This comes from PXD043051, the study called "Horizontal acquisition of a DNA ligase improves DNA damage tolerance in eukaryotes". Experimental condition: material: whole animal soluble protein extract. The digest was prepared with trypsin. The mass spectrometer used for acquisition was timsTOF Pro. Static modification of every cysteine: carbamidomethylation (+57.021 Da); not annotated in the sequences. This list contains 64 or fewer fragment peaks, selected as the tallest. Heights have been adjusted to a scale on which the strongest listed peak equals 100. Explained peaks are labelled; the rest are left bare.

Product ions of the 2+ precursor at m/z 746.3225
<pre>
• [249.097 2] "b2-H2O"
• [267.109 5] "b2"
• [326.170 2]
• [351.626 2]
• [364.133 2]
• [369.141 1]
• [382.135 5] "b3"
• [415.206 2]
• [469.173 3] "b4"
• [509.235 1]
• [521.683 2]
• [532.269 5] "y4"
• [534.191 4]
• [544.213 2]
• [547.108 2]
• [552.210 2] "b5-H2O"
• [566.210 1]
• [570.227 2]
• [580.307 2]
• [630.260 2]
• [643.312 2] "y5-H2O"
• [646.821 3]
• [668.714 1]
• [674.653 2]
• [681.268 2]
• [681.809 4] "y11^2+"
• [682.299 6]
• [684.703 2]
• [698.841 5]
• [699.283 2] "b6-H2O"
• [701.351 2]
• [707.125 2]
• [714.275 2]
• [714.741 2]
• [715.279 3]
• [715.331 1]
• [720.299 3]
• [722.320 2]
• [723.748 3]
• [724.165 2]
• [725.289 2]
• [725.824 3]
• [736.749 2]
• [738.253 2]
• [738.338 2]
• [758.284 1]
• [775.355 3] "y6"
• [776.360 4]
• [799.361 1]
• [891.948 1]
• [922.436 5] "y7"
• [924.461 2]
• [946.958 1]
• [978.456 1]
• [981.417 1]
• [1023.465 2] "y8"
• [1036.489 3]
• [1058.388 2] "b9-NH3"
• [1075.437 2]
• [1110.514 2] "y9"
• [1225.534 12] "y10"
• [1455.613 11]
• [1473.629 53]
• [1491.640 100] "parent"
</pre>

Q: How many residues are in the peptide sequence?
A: 12 residues in total.

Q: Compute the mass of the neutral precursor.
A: 1490.630 Da. Working: subtract the proton mass 1.00728 from the m/z, then multiply by 2.

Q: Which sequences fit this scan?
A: EHDSTFNEDEIR - very strong